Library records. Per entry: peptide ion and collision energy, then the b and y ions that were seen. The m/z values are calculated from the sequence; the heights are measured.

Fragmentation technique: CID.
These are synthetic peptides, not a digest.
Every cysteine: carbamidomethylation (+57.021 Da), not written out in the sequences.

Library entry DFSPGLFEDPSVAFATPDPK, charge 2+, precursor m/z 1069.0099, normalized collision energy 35
456.25 4 y4
557.29 4 y5
617.29 4 b6
628.33 2 y6
764.36 3 b7
775.40 4 y7
846.44 7 y8
893.40 4 b8
894.45 100 y17^2
937.96 22 y18^2
945.50 1 y9
1008.43 5 b9
1011.50 1 y19^2
1032.54 1 y10
1129.59 24 y11
1244.62 13 y12
1291.58 3 b12
1362.62 2 b13
1373.66 11 y13
1509.69 2 b14
1520.73 14 y14
1580.73 3 b15
1681.77 3 b16
1893.85 3 b18

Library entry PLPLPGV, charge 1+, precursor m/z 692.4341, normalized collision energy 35
211.14 13 b2
272.16 87 y3
308.20 28 b3
385.24 2 y4
421.28 90 b4
482.30 100 y5
518.33 6 b5
575.36 7 b6
595.38 5 y6

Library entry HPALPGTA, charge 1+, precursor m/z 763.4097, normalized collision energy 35
235.12 15 b2
306.16 4 b3
345.18 100 y4
419.24 52 b4
458.26 27 y5
516.29 3 b5
529.30 21 y6
573.31 2 b6
626.35 63 y7
674.36 10 b7

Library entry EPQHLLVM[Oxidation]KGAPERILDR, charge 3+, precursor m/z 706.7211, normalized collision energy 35
336.71 7 y5^2
513.79 10 y9^2
651.35 7 y11^2
700.89 100 y12^2
757.43 33 y13^2
813.97 23 y14^2
882.50 20 y15^2
946.53 7 y16^2
964.49 17 b8
972.52 17 b17^2

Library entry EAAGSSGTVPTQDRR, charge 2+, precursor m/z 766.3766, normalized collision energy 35
272.12 2 b3
329.15 2 b4
331.22 85 y2
416.18 2 b5
436.24 3 y7^2
446.25 2 y3
486.76 2 y8^2
515.28 11 y9^2
558.79 7 y10^2
560.23 4 b7
574.31 1 y4
602.31 5 y11^2
630.82 14 y12^2
661.28 4 b8
666.34 15 y13^2
675.35 1 y5
679.32 3 b14^2
701.86 100 y14^2
772.41 2 y6
871.47 3 y7
1029.54 1 y9
1086.51 1 b12
1201.53 22 b13
1357.63 11 b14

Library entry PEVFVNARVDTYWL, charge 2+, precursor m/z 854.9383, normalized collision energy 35
326.17 19 b3
457.25 2 b8^2
473.24 16 b4
572.31 19 b5
614.82 1 b11^2
686.35 8 b6
692.36 1 y11^2
741.89 8 y12^2
757.39 17 b7
789.39 2 b13^2
806.41 1 y13^2
952.49 55 y7
1023.53 36 y8
1137.57 100 y9
1236.64 40 y10
1383.71 31 y11
1482.77 14 y12

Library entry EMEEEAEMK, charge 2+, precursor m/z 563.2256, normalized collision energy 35
261.09 6 b2
278.15 51 y2
390.13 5 b3
407.20 58 y3
433.18 32 y7^2
478.23 100 y4
498.70 7 y8^2
519.18 2 b4
607.28 84 y5
648.22 1 b5
719.26 5 b6
736.32 59 y6
848.30 7 b7
865.36 32 y7
979.34 2 b8

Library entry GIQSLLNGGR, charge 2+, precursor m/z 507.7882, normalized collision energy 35
171.11 4 b2
175.12 1 y1
232.14 3 y2
289.16 15 y3
299.17 9 b3
386.20 7 b4
403.20 36 y4
422.74 55 y8^2
479.28 1 y9^2
499.29 73 b5
516.29 100 y5
612.37 27 b6
629.37 10 y6
716.40 34 y7
726.41 9 b7
783.44 2 b8
840.46 2 b9
844.46 8 y8

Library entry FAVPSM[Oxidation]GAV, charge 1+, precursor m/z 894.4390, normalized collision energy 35
393.18 1 y4
577.27 100 y6
649.30 5 b6
676.33 14 y7
706.32 3 b7
777.36 27 b8

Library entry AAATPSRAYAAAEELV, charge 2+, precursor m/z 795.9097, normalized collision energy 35
231.17 1 y2
315.17 3 b4
360.21 2 y3
489.26 6 y4
516.27 3 b11^2
551.79 4 b12^2
560.29 6 y5
616.31 15 b13^2
631.33 7 y6
638.83 5 y12^2
655.35 6 b7
680.83 100 b14^2
689.35 9 y13^2
702.37 16 y7
724.87 4 y14^2
726.39 5 b8
737.37 75 b15^2
760.39 2 y15^2
865.43 2 y8
889.45 17 b9
936.47 1 y9
960.49 19 b10
1031.53 29 b11
1092.57 1 y10
1102.56 29 b12
1231.61 10 b13
1276.65 6 y12
1360.65 7 b14
1377.70 4 y13

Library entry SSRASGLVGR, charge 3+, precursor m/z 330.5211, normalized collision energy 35
166.09 35 b3^2
175.12 54 y1
201.61 2 b4^2
222.65 13 y4^2
232.14 100 y2
245.12 7 b5^2
251.16 8 y5^2
273.64 4 b6^2
294.68 11 y6^2
379.71 59 b8^2
402.21 4 b4
408.22 21 b9^2
444.29 27 y4
451.76 8 y9^2
489.24 9 b5
501.31 13 y5
546.26 19 b6
588.35 3 y6
659.35 24 b7

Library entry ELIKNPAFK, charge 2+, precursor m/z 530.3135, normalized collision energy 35
243.13 43 b2
294.18 43 y2
409.25 86 y7^2
462.27 71 y4
465.79 71 y8^2
576.31 100 y5
704.41 100 y6
766.45 14 b7
817.49 71 y7
913.51 43 b8

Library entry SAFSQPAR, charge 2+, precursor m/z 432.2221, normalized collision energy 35
159.08 11 b2
175.12 2 y1
236.14 1 y4^2
306.14 17 b3
343.21 55 y3
353.19 100 y6^2
388.71 2 y7^2
393.18 9 b4
471.27 16 y4
521.24 25 b5
558.30 43 y5
689.33 3 b7
705.37 44 y6